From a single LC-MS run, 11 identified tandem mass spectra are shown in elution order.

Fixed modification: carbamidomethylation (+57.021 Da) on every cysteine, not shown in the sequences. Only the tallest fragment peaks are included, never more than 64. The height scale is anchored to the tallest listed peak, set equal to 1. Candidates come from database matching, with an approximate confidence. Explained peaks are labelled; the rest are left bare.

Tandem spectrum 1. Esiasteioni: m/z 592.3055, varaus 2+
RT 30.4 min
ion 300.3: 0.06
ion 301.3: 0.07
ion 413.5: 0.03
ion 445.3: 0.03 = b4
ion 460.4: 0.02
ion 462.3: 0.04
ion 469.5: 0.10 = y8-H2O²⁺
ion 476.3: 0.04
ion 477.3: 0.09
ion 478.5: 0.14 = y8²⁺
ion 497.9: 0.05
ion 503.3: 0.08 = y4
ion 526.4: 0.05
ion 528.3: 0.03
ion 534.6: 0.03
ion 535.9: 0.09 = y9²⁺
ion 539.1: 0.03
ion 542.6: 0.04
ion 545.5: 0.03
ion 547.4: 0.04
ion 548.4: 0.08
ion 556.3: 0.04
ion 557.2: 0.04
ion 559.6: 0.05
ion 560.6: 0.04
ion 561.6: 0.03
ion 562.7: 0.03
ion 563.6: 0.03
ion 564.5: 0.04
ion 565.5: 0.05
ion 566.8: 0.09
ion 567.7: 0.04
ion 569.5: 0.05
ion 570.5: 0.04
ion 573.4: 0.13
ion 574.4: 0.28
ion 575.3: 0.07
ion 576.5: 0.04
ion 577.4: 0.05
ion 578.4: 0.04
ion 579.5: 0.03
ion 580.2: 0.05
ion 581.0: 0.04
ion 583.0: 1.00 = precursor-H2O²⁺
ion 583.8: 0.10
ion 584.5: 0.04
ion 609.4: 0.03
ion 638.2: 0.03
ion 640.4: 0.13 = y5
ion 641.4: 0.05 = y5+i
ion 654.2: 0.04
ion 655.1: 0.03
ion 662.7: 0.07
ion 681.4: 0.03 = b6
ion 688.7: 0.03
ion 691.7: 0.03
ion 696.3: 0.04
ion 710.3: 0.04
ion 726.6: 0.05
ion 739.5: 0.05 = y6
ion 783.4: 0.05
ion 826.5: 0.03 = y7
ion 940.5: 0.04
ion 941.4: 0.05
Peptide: IDESVHSQLR (0.99)
Chemical formula: C49H82N16O18; Precursor mass error: -2.4 ppm; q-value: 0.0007

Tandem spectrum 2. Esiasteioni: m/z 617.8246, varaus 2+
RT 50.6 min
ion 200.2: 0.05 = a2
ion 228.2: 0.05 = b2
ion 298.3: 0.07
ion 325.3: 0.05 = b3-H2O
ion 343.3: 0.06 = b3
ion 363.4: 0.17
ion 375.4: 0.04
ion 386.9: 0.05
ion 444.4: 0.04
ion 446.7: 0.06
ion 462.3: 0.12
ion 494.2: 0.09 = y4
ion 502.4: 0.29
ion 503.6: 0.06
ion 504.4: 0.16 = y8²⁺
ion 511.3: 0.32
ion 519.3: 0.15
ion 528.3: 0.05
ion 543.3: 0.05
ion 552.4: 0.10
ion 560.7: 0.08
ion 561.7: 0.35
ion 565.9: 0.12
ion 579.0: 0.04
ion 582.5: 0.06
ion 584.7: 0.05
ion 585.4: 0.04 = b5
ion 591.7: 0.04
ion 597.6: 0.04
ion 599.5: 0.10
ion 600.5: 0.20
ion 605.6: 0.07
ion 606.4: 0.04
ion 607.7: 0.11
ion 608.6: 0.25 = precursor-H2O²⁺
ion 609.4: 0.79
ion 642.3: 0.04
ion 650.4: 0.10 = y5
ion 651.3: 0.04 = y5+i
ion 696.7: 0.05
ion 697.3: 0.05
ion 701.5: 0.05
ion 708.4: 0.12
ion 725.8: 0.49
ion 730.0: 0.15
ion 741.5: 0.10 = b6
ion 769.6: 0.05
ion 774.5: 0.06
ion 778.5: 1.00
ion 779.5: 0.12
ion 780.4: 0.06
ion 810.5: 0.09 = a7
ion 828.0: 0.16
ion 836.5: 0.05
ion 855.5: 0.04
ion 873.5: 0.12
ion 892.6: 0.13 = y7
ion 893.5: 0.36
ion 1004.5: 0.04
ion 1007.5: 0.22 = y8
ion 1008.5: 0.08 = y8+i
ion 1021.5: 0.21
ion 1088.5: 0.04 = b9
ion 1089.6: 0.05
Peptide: NLDIERPSYK (0.99)
Chemical formula: C54H87N15O18; Precursor mass error: -0.6 ppm; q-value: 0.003

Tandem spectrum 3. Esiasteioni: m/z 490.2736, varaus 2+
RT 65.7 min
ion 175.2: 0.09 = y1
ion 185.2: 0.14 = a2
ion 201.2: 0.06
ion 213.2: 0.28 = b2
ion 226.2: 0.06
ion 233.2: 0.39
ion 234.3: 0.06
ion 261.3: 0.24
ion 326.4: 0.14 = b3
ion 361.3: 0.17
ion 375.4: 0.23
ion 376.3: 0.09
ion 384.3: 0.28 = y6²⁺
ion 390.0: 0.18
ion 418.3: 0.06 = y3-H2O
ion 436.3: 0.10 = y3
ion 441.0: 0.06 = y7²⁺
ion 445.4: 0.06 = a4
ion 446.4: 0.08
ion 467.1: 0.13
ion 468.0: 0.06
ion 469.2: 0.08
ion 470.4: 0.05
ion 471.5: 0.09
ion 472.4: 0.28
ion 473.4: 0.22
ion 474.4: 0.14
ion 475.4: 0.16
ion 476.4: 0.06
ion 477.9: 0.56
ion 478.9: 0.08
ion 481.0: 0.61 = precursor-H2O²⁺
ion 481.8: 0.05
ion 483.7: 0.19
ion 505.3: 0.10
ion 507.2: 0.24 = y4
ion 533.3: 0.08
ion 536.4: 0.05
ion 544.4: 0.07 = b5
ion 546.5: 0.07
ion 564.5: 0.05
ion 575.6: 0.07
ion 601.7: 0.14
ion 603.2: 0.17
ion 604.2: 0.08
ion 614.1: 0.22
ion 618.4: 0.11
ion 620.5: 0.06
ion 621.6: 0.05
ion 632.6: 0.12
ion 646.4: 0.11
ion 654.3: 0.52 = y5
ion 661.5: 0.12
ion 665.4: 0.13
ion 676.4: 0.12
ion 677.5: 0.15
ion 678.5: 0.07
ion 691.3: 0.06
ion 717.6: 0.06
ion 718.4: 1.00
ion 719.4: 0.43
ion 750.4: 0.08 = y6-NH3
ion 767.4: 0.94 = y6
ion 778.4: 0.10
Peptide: VIIFACTR (0.99)
Chemical formula: C44H74N12O11S; Precursor mass error: +0.6 ppm; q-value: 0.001

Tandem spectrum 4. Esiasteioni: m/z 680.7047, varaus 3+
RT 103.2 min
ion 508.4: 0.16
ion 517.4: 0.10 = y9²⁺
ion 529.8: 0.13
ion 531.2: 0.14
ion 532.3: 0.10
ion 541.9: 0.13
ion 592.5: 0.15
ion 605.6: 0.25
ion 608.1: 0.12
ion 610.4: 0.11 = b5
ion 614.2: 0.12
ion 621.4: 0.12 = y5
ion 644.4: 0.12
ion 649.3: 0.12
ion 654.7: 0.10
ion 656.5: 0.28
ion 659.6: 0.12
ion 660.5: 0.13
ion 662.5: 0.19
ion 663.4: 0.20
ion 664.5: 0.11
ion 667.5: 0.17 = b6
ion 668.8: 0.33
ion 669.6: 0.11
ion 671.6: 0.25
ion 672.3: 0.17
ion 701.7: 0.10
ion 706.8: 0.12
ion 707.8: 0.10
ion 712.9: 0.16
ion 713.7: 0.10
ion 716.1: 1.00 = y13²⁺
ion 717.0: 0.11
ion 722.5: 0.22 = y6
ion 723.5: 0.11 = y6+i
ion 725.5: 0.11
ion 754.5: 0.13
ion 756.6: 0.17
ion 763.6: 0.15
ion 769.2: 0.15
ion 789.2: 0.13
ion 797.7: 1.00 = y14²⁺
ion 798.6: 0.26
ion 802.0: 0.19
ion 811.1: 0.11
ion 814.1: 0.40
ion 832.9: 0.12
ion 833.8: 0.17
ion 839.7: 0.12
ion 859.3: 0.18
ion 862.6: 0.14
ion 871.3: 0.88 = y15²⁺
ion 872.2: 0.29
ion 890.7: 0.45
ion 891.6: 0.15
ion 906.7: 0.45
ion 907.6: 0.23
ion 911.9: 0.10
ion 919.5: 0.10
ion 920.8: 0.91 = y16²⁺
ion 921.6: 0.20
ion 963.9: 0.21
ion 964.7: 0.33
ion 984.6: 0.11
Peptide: ISVFYGPDKPTITLTPYK (0.99)
Chemical formula: C98H150N20O27; Precursor mass error: -2.8 ppm; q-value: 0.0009

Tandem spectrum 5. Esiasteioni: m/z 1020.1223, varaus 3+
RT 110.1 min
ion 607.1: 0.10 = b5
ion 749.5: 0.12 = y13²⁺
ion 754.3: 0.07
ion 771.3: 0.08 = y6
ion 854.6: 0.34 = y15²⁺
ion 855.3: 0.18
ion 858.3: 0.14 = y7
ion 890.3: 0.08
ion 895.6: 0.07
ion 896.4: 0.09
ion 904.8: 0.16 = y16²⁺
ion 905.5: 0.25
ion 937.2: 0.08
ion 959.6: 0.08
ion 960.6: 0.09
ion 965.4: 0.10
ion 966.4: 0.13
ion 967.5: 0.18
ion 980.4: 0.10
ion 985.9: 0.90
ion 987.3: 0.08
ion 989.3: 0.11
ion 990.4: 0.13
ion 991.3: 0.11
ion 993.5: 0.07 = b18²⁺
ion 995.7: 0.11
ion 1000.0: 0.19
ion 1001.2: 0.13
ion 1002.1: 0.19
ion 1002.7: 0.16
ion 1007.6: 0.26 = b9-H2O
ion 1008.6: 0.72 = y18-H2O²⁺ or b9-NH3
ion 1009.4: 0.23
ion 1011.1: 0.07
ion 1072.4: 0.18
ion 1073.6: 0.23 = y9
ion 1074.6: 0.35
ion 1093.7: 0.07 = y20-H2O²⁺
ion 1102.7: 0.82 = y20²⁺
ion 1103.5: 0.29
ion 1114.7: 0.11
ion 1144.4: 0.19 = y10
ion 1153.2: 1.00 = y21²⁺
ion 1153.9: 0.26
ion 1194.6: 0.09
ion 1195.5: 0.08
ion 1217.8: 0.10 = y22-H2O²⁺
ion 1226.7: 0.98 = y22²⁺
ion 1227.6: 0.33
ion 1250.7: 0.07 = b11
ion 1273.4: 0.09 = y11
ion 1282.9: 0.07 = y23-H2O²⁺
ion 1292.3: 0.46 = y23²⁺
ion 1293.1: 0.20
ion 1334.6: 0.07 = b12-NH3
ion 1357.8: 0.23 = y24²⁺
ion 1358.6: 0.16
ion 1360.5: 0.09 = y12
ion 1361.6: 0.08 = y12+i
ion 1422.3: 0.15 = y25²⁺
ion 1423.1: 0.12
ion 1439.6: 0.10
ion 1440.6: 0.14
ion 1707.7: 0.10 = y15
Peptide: TNEMMFTGLPQTPIHSEASQSGCMFTR (0.99)
Chemical formula: C128H200N36O43S4; Precursor mass error: -0.1 ppm; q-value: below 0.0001

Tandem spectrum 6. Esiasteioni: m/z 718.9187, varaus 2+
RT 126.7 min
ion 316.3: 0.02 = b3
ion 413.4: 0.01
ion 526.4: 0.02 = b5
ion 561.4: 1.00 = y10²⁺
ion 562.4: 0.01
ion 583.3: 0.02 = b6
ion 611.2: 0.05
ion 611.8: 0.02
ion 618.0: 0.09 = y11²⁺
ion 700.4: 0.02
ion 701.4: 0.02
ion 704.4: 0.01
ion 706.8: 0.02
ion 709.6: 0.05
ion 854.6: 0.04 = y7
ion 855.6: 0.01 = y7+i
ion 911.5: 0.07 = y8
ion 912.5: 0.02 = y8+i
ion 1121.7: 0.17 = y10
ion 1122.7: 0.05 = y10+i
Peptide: MAIPLGPDQLLLR (0.90)
Chemical formula: C65H113N17O17S; Precursor mass error: +0.5 ppm; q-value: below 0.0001

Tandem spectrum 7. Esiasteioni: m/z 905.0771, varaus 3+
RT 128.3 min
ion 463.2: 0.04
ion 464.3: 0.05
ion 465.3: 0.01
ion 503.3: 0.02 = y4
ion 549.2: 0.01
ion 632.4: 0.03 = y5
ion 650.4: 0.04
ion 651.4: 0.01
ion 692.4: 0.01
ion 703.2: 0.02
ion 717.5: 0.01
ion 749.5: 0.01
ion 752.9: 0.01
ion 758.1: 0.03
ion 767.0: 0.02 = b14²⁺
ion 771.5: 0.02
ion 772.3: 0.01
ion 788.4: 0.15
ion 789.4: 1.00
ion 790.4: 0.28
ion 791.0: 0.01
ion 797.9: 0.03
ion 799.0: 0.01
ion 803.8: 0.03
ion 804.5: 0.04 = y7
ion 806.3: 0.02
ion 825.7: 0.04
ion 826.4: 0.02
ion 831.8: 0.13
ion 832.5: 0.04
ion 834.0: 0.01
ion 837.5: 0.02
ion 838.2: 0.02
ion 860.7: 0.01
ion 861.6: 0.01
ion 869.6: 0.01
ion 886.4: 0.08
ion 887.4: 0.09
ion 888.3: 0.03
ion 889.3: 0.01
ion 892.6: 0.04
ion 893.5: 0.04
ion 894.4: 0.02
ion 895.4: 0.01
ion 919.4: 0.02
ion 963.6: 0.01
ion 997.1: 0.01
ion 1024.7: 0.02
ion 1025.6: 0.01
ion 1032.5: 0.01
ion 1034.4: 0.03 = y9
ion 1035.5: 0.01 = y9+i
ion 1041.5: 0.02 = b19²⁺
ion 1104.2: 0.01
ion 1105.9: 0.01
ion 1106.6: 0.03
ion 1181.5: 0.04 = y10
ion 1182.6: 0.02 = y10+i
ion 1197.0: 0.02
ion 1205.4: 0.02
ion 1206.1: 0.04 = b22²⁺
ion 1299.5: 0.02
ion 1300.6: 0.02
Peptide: SDNKEGDTQELTDVFDDTAESLQR (0.90)
Chemical formula: C110H173N31O49; Precursor mass error: +3.5 ppm; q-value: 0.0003; From protein: Uncharacterized protein (A0A8W8KEI9); Position in protein: 393-416

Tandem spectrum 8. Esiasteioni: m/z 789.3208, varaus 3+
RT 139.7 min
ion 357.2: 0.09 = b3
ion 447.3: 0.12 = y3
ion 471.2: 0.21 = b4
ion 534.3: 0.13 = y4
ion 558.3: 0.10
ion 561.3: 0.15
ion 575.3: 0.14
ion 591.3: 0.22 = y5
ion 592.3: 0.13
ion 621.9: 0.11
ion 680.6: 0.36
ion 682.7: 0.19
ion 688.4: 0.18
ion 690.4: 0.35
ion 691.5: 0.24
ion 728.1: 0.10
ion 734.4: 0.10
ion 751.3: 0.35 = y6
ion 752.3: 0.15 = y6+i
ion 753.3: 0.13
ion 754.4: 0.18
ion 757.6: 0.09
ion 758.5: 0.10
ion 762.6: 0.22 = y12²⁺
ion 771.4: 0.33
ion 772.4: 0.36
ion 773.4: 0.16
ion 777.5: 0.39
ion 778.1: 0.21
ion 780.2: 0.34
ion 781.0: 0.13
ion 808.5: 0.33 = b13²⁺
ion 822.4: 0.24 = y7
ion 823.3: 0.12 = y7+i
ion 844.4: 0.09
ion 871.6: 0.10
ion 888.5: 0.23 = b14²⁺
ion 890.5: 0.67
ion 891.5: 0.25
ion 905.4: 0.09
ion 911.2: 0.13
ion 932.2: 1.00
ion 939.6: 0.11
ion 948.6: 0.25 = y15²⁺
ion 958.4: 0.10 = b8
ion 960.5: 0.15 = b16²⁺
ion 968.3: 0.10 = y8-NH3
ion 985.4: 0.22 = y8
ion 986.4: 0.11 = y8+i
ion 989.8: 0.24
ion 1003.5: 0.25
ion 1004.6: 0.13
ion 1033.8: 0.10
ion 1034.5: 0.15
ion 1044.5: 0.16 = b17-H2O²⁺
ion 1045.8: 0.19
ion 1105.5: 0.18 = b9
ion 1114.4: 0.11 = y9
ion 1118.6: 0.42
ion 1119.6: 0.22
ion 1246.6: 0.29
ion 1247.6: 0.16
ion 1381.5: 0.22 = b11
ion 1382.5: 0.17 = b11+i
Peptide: QDINPCDDFFEYACGSWNK (0.99)
Chemical formula: C103H140N26O35S2; Precursor mass error: -0.4 ppm; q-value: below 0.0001

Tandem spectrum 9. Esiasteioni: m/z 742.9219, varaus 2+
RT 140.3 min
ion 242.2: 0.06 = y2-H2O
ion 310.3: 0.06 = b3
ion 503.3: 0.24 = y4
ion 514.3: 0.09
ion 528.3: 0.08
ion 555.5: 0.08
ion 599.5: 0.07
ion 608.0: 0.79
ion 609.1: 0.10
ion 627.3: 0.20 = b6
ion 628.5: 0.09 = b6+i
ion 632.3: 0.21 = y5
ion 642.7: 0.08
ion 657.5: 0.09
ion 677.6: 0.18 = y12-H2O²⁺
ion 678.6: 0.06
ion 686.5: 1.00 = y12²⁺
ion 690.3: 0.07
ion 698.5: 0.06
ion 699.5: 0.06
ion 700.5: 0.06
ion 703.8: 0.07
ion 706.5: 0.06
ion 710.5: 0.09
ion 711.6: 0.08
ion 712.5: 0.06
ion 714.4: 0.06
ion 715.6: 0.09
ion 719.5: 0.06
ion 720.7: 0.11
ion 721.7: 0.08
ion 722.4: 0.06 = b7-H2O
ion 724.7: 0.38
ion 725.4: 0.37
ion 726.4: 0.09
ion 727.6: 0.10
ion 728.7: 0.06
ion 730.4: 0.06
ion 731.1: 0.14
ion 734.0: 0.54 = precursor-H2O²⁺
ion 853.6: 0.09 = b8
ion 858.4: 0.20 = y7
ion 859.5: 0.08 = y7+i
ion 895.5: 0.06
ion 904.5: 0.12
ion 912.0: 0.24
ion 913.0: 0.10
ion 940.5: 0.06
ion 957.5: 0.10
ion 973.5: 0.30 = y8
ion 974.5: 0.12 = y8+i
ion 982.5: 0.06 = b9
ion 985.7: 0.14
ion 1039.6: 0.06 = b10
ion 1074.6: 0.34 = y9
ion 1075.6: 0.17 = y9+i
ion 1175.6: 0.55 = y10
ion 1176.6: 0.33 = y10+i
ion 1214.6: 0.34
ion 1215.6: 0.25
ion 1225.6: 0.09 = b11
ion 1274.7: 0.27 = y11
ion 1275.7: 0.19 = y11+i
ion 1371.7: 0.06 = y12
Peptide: LPVTTDIIEGWIK (0.99)
Chemical formula: C70H113N15O20; Precursor mass error: +0.4 ppm; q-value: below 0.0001

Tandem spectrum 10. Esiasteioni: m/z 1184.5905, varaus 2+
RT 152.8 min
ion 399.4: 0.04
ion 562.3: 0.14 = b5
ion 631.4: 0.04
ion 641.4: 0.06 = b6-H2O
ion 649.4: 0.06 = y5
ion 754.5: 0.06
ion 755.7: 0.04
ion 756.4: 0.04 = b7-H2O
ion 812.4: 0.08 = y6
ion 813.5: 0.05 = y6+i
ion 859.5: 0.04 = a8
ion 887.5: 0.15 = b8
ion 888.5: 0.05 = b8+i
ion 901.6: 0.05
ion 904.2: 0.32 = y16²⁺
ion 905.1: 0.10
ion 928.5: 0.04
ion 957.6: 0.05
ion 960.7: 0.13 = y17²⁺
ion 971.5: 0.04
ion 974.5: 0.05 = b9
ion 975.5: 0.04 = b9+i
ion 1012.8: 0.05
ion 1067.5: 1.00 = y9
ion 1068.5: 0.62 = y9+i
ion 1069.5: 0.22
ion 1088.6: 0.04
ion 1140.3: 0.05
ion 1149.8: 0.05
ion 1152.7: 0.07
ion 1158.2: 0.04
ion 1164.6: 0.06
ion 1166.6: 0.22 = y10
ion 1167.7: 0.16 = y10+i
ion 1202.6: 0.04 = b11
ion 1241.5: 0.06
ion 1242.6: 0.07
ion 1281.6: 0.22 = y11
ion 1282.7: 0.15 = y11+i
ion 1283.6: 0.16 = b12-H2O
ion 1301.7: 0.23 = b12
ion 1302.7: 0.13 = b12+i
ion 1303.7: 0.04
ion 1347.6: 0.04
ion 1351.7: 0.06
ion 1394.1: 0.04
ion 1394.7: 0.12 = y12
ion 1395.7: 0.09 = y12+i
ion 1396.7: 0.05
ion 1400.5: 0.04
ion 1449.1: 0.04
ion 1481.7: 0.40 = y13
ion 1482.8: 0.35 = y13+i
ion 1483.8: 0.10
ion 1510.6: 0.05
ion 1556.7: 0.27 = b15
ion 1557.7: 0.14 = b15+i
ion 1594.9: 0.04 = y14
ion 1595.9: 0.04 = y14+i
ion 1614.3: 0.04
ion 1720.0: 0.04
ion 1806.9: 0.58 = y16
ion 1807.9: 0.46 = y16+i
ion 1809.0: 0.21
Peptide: VYDALPDISLDVPSAYTLMER (0.99)
Chemical formula: C106H166N24O35S; Precursor mass error: -0.2 ppm; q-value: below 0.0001

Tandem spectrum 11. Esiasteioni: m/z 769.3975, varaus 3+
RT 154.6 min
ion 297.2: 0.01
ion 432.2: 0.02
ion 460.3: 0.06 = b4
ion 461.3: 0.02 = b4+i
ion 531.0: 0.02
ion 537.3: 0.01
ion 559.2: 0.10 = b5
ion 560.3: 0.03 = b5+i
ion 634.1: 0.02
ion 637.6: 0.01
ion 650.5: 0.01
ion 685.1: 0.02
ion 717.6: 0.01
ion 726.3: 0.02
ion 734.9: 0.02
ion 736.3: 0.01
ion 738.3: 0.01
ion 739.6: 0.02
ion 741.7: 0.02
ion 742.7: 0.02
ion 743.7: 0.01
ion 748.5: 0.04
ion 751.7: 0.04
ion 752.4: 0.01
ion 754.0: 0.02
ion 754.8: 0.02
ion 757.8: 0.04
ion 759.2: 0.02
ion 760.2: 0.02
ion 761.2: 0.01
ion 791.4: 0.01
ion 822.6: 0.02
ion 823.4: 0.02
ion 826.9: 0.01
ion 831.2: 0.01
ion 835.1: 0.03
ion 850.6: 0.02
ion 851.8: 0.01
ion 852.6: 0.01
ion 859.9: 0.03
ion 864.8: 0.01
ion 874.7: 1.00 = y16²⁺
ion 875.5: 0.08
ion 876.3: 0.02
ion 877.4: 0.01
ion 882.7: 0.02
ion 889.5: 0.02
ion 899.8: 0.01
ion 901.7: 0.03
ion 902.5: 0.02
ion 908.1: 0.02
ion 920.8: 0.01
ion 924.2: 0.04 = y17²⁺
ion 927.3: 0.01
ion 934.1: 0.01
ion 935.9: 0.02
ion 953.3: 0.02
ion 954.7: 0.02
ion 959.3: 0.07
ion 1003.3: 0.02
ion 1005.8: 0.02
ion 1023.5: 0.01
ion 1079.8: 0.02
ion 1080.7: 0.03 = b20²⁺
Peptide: (pyro)-QGQYVPMAIEEQVTVIYAGVK (0.90)
Chemical formula: C105H164N24O32S; Precursor mass error: +1.8 ppm; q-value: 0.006

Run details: Organism(s): Magallana gigas. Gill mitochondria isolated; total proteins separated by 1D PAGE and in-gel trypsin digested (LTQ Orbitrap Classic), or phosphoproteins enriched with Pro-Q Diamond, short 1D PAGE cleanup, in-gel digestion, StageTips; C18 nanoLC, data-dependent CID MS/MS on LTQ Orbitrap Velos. Conditions of this sample: material: gill mitochondria; extract: phosphoprotein-enriched mitochondrial proteins. The enzyme used for digestion was trypsin. The fragments were produced by CID. Fragment tolerance: 0.5 m/z.